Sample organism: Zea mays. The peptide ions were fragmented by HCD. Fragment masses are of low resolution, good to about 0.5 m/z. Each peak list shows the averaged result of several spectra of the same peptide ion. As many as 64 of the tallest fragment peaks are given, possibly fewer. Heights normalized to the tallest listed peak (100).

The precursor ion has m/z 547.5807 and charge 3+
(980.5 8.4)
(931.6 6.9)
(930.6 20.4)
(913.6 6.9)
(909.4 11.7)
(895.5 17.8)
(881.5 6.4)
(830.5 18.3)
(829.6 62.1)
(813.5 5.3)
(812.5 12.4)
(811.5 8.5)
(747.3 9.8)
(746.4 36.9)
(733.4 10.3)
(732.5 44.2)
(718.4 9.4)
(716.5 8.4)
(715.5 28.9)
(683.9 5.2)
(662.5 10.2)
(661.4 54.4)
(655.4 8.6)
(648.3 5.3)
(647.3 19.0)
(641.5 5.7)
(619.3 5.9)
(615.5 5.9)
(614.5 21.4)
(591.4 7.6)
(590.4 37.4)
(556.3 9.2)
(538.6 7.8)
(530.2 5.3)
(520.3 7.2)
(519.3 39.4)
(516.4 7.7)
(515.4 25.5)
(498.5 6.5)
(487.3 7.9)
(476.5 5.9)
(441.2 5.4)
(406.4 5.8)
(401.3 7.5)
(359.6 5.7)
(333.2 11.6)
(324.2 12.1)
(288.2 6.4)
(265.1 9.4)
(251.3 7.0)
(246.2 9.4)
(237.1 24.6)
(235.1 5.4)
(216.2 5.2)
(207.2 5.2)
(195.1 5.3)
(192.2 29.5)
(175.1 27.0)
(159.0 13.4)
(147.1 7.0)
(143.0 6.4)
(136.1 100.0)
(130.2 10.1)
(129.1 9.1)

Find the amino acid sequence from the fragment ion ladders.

Precursor m/z = 547.5807, charge = 3+, neutral mass = 1639.720 Da.

y ions, from the C-terminus, starting at water plus a proton (19.018):
y1 175.1: +156.1 = R
y2 246.2: +71.1 = A
y3 333.2: +87.0 = S
y4 519.3: +186.1 = W
y5 590.4: +71.1 = A
y6 661.4: +71.0 = A
y7 732.5: +71.1 = A
y8 895.5: +163.0 = Y
From: last y ion; to: whole peptide (MH+); difference: 745.2 = a gap that this step does not resolve

b ions read from the N-terminal end; the starting point is a proton (1.007):
b2 195.1: +194.1 = a gap that may be G + H, or P + P (this step gives no order)
b3 324.2: +129.1 = E
b4 487.3: +163.1 = Y
b? 647.3: +160.0 = a gap that may be C + G (this step gives no order)
b? 746.4: +99.1 = V
b? 909.4: +163.0 = Y
b? 980.5: +71.1 = A

Combined: [gap 194.1]EY[gap 160.0]VYAAAWSAR. These steps give only the mass of each gap.

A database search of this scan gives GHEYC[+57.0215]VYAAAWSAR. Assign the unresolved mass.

194.1: GH, 194.080 by calculation
160.0: C[+57.0215], 160.031 by calculation
Peptide mass: 1639.720 Da (calculated).

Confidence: very strong
Explained peaks:
136.1  imm(Y)
661.4  y6
732.5  y7
519.3  y4
590.4  y5
746.4  b6
175.1  y1
647.3  b5
895.5  y8
159.0  imm(W)
324.2  b3
909.4  b7
333.2  y3
733.4  y7 M+1
662.5  y6 M+1
747.3  b6 M+1
246.2  y2
718.4  a6
980.5  b8
487.3  b4
591.4  y5 M+1
520.3  y4 M+1
619.3  a5
648.3  b5 M+1
195.1  b2